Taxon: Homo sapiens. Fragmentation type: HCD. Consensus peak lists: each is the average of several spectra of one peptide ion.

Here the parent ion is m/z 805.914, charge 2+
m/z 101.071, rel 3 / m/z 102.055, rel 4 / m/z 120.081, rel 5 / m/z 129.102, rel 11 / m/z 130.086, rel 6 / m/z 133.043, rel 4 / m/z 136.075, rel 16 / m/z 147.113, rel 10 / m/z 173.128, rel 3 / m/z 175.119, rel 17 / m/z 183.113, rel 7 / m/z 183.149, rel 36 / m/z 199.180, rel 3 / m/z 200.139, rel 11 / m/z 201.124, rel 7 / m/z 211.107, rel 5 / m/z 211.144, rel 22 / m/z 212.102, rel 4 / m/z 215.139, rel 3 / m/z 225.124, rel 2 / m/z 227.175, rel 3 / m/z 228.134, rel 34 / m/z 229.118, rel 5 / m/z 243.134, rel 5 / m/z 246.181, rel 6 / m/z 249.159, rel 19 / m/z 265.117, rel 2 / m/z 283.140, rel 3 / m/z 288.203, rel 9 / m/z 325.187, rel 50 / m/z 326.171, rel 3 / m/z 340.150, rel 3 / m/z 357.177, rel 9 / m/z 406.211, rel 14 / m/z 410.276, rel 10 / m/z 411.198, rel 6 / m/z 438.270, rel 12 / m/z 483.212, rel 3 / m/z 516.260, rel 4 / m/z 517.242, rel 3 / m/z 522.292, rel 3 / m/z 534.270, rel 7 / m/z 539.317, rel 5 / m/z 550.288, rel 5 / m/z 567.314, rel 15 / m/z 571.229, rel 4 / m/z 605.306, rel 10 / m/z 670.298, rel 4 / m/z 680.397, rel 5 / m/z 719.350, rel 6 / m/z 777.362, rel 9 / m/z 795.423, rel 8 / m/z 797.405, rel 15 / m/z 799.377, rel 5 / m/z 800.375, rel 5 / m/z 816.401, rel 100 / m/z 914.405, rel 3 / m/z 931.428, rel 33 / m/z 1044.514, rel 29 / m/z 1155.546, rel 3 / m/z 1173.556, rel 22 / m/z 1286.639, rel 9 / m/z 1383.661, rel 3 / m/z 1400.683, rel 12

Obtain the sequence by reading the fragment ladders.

A neutral mass of 1609.813 Da follows from the precursor at m/z 805.914 with charge 2+.

We read the y series from the C-terminus, starting from water plus a proton (19.018):
y1 147.113: +128.095 = K
y2 246.181: +99.068 = V
y? 406.211: +160.030 = a gap that fits C + G (order open)
y? 534.270: +128.059 = Q
y? 605.306: +71.036 = A
y? 719.350: +114.044 = N
y? 816.401: +97.051 = P
y? 931.428: +115.027 = D
y? 1044.514: +113.086 = L/I
y? 1173.556: +129.042 = E
y? 1286.639: +113.083 = L/I
y? 1400.683: +114.044 = N
Subtracting the last y ion from MH+: 210.14 = a gap that fits L/I + P (order open)

Here is the b series, read from the N-terminus and starting from a proton (1.007):
b2 211.144: +210.137 = a gap that fits L/I + P (order open)
b3 325.187: +114.043 = N
b4 438.270: +113.083 = L/I
b5 567.314: +129.044 = E
b6 680.397: +113.083 = L/I
b7 795.423: +115.026 = D

These steps get as far as <210.137>NLELDPNAQ<160.030>VK, leaving the gaps open. Read L as L or I.

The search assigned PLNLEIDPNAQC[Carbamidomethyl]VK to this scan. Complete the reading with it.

PL accounts for the 210.137 gap (calc. 210.137).
C[Carbamidomethyl] accounts for the 160.030 gap (calc. 160.031).
Its calculated mass is 1609.813 Da, and the precursor gives 1609.813.

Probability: 99%
Fragment ions:
m/z 816.401: y7+
m/z 325.187: b3+
m/z 183.149: a2+
m/z 228.134: int LN
m/z 931.428: y8+
m/z 1044.514: y9+
m/z 1173.556: y10+
m/z 211.144: b2+
m/z 797.405: p-NH3++
m/z 567.314: b5+
m/z 406.211: y3+
m/z 1400.683: y12+
m/z 438.270: b4+
m/z 200.139: int LN-CO
m/z 129.102: y1-H2O+
m/z 410.276: a4+
m/z 605.306: y5+
m/z 147.113: y1+
m/z 1286.639: y11+
m/z 357.177: int NLE
m/z 795.423: b7+
m/z 534.270: y4+
m/z 201.124: int ID-CO
m/z 411.198: int PNAQ
m/z 246.181: y2+
m/z 719.350: y6+
m/z 130.086: y1-NH3+
m/z 243.134: int LE
m/z 229.118: int ID
m/z 800.375: y7-NH3+ iso1
m/z 799.377: y7-NH3+
m/z 550.288: b5-NH3+
m/z 680.397: b6+
m/z 539.317: a5+
m/z 571.229: int PNAQC[Carbamidomethyl]
m/z 133.043: immonium C(cam)
m/z 102.055: immonium E
m/z 670.298: int PNAQC[Carbamidomethyl]V
m/z 212.102: int PN
m/z 516.260: y4-H2O+
m/z 1155.546: y10-H2O+
m/z 326.171: int IDP
m/z 283.140: int PNA
m/z 914.405: y8-NH3+
m/z 215.139: int LE-CO
m/z 517.242: y4-NH3+
m/z 1383.661: y12-NH3+
m/z 101.071: immonium Q
m/z 225.124: int LE-H2O